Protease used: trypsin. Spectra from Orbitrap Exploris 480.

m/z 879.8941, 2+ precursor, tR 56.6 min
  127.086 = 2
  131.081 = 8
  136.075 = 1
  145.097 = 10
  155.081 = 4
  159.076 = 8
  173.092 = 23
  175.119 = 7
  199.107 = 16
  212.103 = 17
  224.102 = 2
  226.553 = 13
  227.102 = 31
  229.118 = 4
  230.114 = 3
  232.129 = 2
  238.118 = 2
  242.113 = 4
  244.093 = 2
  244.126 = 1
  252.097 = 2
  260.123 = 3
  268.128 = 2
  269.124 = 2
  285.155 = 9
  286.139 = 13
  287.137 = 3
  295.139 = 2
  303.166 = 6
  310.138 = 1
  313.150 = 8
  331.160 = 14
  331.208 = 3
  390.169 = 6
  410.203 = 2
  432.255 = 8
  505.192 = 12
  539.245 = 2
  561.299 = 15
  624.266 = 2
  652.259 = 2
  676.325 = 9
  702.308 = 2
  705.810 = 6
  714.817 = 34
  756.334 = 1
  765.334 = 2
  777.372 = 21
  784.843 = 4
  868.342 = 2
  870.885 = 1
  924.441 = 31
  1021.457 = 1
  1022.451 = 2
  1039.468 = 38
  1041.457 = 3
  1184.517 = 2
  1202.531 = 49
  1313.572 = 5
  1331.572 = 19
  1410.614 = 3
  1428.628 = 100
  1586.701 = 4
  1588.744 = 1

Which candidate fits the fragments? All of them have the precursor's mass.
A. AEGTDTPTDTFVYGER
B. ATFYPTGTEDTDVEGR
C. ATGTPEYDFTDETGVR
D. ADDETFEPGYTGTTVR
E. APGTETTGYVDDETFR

Chosen: C (ATGTPEYDFTDETGVR). Matching the b and y ions to the spectrum gives 1 for A, 6 for B, 17 for C, 1 for D and 2 for E.

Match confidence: 0.99
Annotated peaks:
131.081,int(TG-CO)
136.075,Y immonium
145.097,a2
155.081,b2-H2O
159.076,int(TG)
173.092,b2
175.119,y1
199.107,int(TP)
212.103,b3-H2O
227.102,int(PE)
230.114,b3
242.113,int(TGT-H2O)
260.123,int(TGT)
303.166,a4
313.150,b4-H2O
331.160,b4
331.208,y3
410.203,b5-H2O
432.255,y4
505.192,int(PEYD)
539.245,b6-H2O
561.299,y5
652.259,int(PEYDF)
676.325,y6
702.308,b7-H2O
705.810,y12-H2O²⁺
714.817,y12²⁺
756.334,y13-H2O²⁺
765.334,y13²⁺
777.372,y7
784.843,y14-H2O²⁺
870.885,parent-H2O²⁺
924.441,y8
1021.457,y9-H2O
1039.468,y9
1184.517,y10-H2O
1202.531,y10
1313.572,y11-H2O
1331.572,y11
1410.614,y12-H2O
1428.628,y12
1586.701,y14